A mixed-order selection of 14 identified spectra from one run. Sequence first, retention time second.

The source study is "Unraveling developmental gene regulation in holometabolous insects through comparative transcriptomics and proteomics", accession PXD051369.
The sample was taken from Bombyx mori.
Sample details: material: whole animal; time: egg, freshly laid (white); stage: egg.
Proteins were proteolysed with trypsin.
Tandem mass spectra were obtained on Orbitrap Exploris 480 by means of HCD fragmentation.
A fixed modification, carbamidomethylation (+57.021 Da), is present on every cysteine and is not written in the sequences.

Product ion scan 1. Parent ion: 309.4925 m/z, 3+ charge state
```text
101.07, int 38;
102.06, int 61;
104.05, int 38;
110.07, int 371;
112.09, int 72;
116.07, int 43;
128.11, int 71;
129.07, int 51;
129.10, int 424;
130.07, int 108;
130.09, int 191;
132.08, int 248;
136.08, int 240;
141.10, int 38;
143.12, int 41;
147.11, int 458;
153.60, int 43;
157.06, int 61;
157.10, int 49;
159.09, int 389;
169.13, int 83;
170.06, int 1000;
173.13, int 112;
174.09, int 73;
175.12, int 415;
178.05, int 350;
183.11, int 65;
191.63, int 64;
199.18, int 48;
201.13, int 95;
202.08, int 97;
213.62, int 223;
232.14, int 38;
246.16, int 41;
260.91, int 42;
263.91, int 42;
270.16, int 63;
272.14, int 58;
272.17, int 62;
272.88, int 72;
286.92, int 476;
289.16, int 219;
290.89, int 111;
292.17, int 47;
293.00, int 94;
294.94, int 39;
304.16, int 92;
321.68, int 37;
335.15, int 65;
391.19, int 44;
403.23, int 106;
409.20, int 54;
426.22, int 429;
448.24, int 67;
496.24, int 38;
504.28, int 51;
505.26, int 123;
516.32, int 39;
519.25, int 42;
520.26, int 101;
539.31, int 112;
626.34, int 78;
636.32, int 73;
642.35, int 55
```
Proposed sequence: WNSIHNR [99%]
Peak identities: 175.12 is y1, 289.16 is y2, 426.22 is y3, 213.62 is y3++, 539.31 is y4, 270.16 is y4++, 626.34 is y5, 272.14 is y2-NH3, 409.20 is y3-NH3, 110.07 is Imm-H, 112.09 is Imm-R-NH3, 159.09 is Imm-W
RT (min): 24.3

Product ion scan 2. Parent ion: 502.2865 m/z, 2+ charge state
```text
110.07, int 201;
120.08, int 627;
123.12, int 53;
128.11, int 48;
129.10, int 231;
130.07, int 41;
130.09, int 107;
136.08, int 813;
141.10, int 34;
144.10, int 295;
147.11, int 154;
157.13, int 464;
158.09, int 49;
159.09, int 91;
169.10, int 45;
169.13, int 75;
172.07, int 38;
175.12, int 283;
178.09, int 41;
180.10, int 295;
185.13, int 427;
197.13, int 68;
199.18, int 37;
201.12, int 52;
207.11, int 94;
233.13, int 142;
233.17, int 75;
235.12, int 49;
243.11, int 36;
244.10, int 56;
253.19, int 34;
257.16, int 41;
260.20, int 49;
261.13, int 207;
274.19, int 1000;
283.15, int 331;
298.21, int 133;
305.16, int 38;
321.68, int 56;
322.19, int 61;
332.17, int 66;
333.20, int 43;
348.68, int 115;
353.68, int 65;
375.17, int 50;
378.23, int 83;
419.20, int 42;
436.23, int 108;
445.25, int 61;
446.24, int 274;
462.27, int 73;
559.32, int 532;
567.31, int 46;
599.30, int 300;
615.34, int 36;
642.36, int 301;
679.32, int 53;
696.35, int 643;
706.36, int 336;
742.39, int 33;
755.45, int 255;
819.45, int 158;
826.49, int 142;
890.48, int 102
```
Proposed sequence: LALM[Oxidation]IGDVR [99%]
Peak identities: 175.12 is y1, 274.19 is y2, 446.24 is y4, 559.32 is y5, 706.36 is y6, 353.68 is y6++, 819.45 is y7, 890.48 is y8, 185.13 is b2, 298.21 is b3, 445.25 is b4, 158.09 is y1-NH3, 257.16 is y2-NH3, 642.36 is y6-CH4SO, 321.68 is y6-CH4SO++, 755.45 is y7-CH4SO, 826.49 is y8-CH4SO, 157.13 is a2, 332.17 is internal ALM[Oxidation]
RT (min): 81.4

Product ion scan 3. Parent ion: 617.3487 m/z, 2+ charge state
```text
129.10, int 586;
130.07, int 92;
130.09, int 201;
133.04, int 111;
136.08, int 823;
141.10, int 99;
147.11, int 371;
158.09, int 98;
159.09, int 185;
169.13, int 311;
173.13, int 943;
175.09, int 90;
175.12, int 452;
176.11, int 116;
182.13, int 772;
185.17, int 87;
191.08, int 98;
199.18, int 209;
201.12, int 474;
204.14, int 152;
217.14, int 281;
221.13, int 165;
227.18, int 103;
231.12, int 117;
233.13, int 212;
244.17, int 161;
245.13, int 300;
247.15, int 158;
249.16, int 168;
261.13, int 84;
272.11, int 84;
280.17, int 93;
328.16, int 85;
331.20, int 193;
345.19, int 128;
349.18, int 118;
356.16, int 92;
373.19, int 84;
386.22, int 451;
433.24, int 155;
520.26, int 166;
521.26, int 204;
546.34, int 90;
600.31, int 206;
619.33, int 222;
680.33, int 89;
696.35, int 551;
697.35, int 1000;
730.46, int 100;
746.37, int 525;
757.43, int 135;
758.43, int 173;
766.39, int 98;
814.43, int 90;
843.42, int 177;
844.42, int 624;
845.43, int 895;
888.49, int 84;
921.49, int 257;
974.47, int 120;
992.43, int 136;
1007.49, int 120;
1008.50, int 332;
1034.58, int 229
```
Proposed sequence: SILYNNVVSPK [99%]
Peak identities: 147.11 is y1, 244.17 is y2, 331.20 is y3, 757.43 is y7, 201.12 is b2, 129.10 is y1-H2O, 130.09 is y1-NH3, 173.13 is a2, 328.16 is internal NNV, 136.08 is Imm-Y
RT (min): 70.7

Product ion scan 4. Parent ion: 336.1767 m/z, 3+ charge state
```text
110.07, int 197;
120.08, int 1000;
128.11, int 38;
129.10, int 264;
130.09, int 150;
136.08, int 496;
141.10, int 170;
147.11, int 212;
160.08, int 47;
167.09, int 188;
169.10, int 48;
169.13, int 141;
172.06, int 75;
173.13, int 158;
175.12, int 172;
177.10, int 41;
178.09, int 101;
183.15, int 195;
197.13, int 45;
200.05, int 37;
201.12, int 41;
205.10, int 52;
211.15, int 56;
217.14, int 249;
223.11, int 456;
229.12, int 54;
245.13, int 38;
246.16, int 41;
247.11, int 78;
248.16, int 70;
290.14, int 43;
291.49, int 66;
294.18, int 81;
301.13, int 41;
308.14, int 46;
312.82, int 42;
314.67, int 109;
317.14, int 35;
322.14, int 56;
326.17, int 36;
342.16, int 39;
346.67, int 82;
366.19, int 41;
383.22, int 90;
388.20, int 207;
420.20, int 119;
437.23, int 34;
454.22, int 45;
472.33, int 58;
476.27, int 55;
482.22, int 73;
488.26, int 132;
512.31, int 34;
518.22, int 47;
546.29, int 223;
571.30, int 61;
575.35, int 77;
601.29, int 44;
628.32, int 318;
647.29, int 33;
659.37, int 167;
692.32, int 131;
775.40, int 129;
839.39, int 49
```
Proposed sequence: SYPLYHAR [99%]
Peak identities: 175.12 is y1, 246.16 is y2, 383.22 is y3, 546.29 is y4, 659.37 is y5, 366.19 is y3-NH3, 223.11 is a2, 110.07 is Imm-H, 136.08 is Imm-Y
RT (min): 40.2

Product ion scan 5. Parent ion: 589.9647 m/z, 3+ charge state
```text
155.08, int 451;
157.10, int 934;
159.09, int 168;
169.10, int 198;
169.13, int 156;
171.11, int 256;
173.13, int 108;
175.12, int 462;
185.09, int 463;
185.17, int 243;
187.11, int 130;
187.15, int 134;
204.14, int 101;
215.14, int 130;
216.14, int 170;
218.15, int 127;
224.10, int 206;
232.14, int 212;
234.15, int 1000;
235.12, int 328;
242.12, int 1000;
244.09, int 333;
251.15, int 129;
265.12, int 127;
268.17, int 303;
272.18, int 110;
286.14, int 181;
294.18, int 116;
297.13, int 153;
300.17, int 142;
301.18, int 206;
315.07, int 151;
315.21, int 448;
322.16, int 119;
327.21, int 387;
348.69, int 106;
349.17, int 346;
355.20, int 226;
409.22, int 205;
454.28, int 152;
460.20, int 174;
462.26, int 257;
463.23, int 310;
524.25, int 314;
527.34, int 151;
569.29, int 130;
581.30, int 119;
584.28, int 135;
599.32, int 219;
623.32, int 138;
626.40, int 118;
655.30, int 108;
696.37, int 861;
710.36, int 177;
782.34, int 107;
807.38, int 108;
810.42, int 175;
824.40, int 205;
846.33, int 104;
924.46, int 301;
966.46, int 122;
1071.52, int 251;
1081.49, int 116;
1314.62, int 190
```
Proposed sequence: SPGLVDQFNNPHIDSK [99%]
Peak identities: 234.15 is y2, 349.17 is y3, 462.26 is y4, 599.32 is y5, 696.37 is y6, 348.69 is y6++, 810.42 is y7, 924.46 is y8, 1071.52 is y9, 1314.62 is y11, 185.09 is b2, 242.12 is b3, 355.20 is b4, 454.28 is b5, 569.29 is b6, 710.36 is b13++, 216.14 is y2-H2O, 581.30 is y5-H2O, 224.10 is b3-H2O, 157.10 is a2, 327.21 is a4, 584.28 is p-NH3+++, 155.08 is internal PG, 171.11 is internal GL, 235.12 is internal PH, 244.09 is internal DQ, 251.15 is internal HI, 268.17 is internal PGL, 463.23 is internal PHID
RT (min): 70.3

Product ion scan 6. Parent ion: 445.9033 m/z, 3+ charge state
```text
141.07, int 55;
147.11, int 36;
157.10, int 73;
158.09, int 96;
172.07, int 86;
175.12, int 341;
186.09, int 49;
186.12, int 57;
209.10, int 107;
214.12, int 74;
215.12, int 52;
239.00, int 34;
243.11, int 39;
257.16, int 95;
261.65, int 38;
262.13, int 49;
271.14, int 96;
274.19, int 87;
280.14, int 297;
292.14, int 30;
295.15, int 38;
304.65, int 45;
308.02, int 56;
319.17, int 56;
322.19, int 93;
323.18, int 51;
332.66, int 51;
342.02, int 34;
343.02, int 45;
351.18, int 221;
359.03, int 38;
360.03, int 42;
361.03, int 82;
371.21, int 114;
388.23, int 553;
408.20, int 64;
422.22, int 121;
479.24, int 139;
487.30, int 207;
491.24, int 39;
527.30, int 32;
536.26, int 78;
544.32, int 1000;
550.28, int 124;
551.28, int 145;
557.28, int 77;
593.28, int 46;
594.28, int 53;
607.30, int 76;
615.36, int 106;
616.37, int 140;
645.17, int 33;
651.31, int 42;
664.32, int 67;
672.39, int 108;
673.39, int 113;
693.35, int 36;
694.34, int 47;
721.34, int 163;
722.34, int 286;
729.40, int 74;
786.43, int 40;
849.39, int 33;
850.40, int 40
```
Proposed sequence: AAHAAGAGGGAGVNVR [99%]
Peak identities: 175.12 is y1, 274.19 is y2, 388.23 is y3, 487.30 is y4, 544.32 is y5, 615.36 is y6, 672.39 is y7, 729.40 is y8, 786.43 is y9, 280.14 is b3, 351.18 is b4, 422.22 is b5, 479.24 is b6, 550.28 is b7, 607.30 is b8, 664.32 is b9, 332.66 is b9++, 721.34 is b10, 158.09 is y1-NH3, 257.16 is y2-NH3, 371.21 is y3-NH3, 527.30 is y5-NH3, 262.13 is b3-H2O, 295.15 is b8-H2O++, 323.18 is a4, 693.35 is a10, 157.10 is internal GV, 172.07 is internal GGG, 186.09 is internal GAG, 186.12 is internal VN-CO, 209.10 is internal AH, 214.12 is internal VN, 243.11 is internal GAGG, 271.14 is internal GVN
RT (min): 27.2

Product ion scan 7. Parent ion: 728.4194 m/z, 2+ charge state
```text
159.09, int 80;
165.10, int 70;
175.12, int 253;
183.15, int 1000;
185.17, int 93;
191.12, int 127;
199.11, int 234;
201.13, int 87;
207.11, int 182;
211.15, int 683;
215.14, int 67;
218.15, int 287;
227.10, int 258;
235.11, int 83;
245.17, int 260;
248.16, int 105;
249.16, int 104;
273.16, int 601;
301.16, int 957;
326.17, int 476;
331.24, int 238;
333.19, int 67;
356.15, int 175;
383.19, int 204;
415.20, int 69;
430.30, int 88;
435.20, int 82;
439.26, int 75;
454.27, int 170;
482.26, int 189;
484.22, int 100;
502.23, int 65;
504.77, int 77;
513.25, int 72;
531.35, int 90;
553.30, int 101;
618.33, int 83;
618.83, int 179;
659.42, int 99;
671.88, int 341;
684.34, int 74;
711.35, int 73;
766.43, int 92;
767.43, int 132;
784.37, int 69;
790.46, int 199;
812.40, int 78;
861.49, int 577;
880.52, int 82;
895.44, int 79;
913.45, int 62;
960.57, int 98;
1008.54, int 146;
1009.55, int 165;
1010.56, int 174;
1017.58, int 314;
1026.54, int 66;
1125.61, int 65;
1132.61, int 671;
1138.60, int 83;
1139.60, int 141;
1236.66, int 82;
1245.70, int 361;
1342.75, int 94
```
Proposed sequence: IPLDGVAMQTVLAK [99%]
Peak identities: 218.15 is y2, 331.24 is y3, 430.30 is y4, 531.35 is y5, 659.42 is y6, 790.46 is y7, 861.49 is y8, 960.57 is y9, 1017.58 is y10, 1132.61 is y11, 1245.70 is y12, 1342.75 is y13, 671.88 is y13++, 211.15 is b2, 439.26 is b4, 1026.54 is b10, 1125.61 is b11, 201.13 is y2-NH3, 183.15 is a2, 326.17 is internal PLD, 383.19 is internal PLDG, 482.26 is internal PLDGV, 553.30 is internal PLDGVA
RT (min): 101.4

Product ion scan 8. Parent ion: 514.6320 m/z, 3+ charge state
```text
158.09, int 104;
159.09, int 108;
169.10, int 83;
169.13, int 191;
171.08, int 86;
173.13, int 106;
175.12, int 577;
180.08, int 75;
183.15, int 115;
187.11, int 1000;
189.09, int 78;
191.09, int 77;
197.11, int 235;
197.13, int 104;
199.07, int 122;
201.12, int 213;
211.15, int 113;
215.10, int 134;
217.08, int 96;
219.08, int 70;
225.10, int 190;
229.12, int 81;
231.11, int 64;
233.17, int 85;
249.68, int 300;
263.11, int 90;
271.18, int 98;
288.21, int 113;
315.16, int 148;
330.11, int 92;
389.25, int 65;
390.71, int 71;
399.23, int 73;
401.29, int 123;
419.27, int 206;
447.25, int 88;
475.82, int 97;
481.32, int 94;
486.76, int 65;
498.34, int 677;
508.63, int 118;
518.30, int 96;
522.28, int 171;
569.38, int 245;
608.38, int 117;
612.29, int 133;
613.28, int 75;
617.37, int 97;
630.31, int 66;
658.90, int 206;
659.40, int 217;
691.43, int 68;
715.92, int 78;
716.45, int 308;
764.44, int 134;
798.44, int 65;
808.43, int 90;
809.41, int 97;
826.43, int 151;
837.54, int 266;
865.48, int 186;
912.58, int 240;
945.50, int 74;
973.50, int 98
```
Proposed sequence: [Gln->pyro-Glu]-QNTFRPVFAPLLR [90%]
Peak identities: 175.12 is y1, 288.21 is y2, 401.29 is y3, 498.34 is y4, 249.68 is y4++, 569.38 is y5, 716.45 is y6, 912.58 is y8, 608.38 is y10++, 658.90 is y11++, 715.92 is y12++, 630.31 is b5, 826.43 is b7, 973.50 is b8, 158.09 is y1-NH3, 271.18 is y2-NH3, 481.32 is y4-NH3, 612.29 is b5-H2O, 613.28 is b5-NH3, 798.44 is a7, 945.50 is a8, 508.63 is p-H2O+++, 169.10 is internal AP, 169.13 is internal PV-CO, 183.15 is internal PL-CO, 197.13 is internal PV, 211.15 is internal PL, 659.40 is y11++ iso1
RT (min): 101.1

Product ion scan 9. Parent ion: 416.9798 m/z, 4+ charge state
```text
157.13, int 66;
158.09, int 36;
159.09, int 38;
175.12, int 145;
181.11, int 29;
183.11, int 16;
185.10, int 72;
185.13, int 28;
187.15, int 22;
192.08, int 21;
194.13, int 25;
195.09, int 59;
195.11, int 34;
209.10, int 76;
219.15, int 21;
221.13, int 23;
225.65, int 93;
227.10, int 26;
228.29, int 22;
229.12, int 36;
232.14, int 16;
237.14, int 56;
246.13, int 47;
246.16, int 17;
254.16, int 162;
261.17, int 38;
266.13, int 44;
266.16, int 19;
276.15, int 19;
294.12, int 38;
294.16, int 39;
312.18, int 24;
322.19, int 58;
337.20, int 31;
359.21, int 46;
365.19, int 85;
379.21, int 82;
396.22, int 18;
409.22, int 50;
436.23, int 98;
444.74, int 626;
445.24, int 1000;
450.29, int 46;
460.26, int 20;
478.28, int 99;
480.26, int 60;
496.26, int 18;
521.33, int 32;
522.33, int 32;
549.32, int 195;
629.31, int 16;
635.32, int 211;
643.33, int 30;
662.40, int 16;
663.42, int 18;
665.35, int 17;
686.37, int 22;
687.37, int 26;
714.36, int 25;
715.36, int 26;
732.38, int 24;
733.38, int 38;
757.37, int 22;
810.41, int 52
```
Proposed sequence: LAHGVALDPRPEYAR [99%]
Peak identities: 175.12 is y1, 246.16 is y2, 409.22 is y3, 635.32 is y5, 396.22 is y6++, 444.74 is y7++, 185.13 is b2, 322.19 is b3, 379.21 is b4, 478.28 is b5, 549.32 is b6, 662.40 is b7, 158.09 is y1-NH3, 436.23 is y7-NH3++, 732.38 is y13-NH3++, 157.13 is a2, 450.29 is a5, 266.13 is internal AHG, 294.16 is internal HGV, 365.19 is internal AHGV, 480.26 is internal PRPE, 714.36 is internal PRPEYA
RT (min): 54.7

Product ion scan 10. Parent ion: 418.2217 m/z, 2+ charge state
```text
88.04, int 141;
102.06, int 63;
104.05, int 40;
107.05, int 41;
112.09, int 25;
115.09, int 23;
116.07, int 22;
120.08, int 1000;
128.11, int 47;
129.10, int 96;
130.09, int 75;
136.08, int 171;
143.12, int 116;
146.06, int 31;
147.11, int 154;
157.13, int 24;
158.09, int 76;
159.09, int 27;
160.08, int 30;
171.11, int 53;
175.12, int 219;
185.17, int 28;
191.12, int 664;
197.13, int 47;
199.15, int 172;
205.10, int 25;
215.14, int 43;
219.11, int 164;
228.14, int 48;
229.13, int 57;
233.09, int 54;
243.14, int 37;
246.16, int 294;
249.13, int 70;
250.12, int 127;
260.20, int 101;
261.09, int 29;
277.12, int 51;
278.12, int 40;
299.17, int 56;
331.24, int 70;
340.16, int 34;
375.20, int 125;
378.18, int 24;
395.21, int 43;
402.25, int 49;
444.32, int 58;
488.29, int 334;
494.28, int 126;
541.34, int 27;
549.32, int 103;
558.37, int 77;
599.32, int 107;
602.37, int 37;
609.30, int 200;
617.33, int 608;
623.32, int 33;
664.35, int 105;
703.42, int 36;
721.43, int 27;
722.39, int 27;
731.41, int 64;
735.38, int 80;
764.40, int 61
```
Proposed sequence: AFELAER [95%]
Peak identities: 175.12 is y1, 375.20 is y3, 488.29 is y4, 617.33 is y5, 764.40 is y6, 219.11 is b2, 158.09 is y1-NH3, 599.32 is y5-H2O, 191.12 is a2, 215.14 is internal EL-CO, 243.14 is internal EL, 249.13 is internal FE-CO, 277.12 is internal FE, 102.06 is Imm-E, 112.09 is Imm-R-NH3, 120.08 is Imm-F
Looks chimeric with: NYNLALK (2+, m/z 418.24): 147.11 is y1, 260.20 is y2, 278.12 is b2, 331.24 is y3, 444.32 is y4, 558.37 is y5, 721.43 is y6
RT (min): 61.2

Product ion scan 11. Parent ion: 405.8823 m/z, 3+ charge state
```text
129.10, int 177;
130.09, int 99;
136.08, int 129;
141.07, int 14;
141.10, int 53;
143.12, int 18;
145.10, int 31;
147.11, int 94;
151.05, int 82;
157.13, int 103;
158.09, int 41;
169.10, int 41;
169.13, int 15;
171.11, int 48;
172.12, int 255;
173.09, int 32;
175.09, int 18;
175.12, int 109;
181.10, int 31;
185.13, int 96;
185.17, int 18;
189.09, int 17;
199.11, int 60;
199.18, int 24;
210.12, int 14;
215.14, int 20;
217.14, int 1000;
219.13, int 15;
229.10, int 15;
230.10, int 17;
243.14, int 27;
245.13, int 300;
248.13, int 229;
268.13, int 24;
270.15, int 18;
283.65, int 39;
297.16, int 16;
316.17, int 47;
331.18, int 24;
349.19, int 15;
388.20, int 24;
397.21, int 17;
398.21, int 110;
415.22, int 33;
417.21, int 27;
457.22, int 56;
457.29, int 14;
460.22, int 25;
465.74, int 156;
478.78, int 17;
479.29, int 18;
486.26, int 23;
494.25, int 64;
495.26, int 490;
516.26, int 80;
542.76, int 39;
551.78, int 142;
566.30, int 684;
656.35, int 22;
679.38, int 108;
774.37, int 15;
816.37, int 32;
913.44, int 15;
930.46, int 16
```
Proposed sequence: IATPCEVNRR [99%]
Peak identities: 175.12 is y1, 417.21 is y6++, 930.46 is y7, 465.74 is y7++, 516.26 is y8++, 551.78 is y9++, 185.13 is b2, 158.09 is y1-NH3, 656.35 is y5-NH3, 913.44 is y7-NH3, 457.22 is y7-NH3++, 157.13 is a2
RT (min): 33.8

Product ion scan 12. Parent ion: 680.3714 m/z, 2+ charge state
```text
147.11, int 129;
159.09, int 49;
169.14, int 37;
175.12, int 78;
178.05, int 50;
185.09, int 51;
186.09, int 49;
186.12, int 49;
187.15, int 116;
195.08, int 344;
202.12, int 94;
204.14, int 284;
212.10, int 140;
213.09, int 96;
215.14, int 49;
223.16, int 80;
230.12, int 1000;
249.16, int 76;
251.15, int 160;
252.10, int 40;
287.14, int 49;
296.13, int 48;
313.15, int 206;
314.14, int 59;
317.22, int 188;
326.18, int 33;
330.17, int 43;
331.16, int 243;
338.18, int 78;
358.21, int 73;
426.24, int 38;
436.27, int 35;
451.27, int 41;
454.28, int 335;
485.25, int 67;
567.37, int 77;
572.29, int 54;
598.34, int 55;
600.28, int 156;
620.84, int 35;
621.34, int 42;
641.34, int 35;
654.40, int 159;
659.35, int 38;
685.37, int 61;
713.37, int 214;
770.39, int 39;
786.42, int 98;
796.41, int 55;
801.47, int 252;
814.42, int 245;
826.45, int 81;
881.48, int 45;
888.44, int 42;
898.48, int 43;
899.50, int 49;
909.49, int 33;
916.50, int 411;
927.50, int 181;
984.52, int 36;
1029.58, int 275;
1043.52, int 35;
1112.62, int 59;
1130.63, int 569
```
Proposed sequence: TQTLDFSLHIGK [99%]
Peak identities: 147.11 is y1, 204.14 is y2, 317.22 is y3, 454.28 is y4, 567.37 is y5, 654.40 is y6, 801.47 is y7, 916.50 is y8, 1029.58 is y9, 1130.63 is y10, 230.12 is b2, 331.16 is b3, 1043.52 is b9, 186.12 is y2-H2O, 436.27 is y4-H2O, 898.48 is y8-H2O, 1112.62 is y10-H2O, 620.84 is y11-H2O++, 212.10 is b2-H2O, 213.09 is b2-NH3, 313.15 is b3-H2O, 314.14 is b3-NH3, 426.24 is b4-H2O, 202.12 is a2, 187.15 is internal TL-CO, 215.14 is internal TL, 223.16 is internal LH-CO, 251.15 is internal LH, 330.17 is internal TLD, 338.18 is internal SLH, 451.27 is internal SLHI, 485.25 is internal FSLH, 621.34 is y11-H2O++ iso1
RT (min): 88.1

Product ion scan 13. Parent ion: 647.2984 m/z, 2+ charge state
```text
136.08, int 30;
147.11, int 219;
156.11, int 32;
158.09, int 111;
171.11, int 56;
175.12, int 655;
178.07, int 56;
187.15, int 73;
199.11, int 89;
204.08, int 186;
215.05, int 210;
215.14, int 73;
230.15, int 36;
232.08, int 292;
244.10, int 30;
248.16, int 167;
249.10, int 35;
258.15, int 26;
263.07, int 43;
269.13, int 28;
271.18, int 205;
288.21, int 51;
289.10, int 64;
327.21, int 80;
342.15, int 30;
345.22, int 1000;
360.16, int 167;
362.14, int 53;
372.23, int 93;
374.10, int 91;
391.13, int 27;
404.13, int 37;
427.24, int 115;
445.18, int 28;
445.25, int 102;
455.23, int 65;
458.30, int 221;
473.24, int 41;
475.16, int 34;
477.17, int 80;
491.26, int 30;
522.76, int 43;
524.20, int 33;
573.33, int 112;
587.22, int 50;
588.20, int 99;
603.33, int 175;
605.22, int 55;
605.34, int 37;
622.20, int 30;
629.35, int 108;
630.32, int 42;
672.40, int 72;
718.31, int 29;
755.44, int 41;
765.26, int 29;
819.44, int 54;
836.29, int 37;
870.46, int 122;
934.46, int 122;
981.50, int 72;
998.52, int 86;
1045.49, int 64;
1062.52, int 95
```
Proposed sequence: ACQDM[Oxidation]VDIPTK [99%]
Peak identities: 147.11 is y1, 248.16 is y2, 345.22 is y3, 458.30 is y4, 573.33 is y5, 672.40 is y6, 819.44 is y7, 934.46 is y8, 1062.52 is y9, 232.08 is b2, 475.16 is b4, 622.20 is b5, 836.29 is b7, 230.15 is y2-H2O, 327.21 is y3-H2O, 755.44 is y7-CH4SO, 870.46 is y8-CH4SO, 998.52 is y9-CH4SO, 1045.49 is y9-NH3, 522.76 is y9-H2O++, 204.08 is a2, 171.11 is internal PT-CO, 199.11 is internal PT, 244.10 is internal QD, 263.07 is internal DM[Oxidation], 289.10 is internal CQ, 362.14 is internal DM[Oxidation]V, 391.13 is internal QDM[Oxidation], 404.13 is internal CQD, 477.17 is internal DM[Oxidation]VD
RT (min): 49.4

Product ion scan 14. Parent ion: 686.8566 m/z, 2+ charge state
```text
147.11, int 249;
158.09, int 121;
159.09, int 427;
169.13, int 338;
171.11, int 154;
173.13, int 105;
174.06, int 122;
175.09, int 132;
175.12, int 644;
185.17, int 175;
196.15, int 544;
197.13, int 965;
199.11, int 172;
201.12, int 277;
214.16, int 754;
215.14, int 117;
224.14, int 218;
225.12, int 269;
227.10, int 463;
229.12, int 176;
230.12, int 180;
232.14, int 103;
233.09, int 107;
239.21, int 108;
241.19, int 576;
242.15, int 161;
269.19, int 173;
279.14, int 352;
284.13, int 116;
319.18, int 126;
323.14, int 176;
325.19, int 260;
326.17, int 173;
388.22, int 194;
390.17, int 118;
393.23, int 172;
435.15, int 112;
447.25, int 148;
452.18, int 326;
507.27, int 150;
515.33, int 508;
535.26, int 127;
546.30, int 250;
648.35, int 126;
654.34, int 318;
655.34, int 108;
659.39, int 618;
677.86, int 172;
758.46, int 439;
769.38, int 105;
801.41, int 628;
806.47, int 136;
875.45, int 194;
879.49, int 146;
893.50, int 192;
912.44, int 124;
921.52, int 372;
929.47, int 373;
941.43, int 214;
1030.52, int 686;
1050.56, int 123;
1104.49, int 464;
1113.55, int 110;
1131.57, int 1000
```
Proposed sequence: [Gln->pyro-Glu]-QNPEYVLNLGSR [90%]
Peak identities: 175.12 is y1, 319.18 is y3, 546.30 is y5, 659.39 is y6, 758.46 is y7, 921.52 is y8, 1050.56 is y9, 323.14 is b3, 452.18 is b4, 941.43 is b8, 158.09 is y1-NH3, 435.15 is b4-NH3, 677.86 is p-H2O++
RT (min): 101.1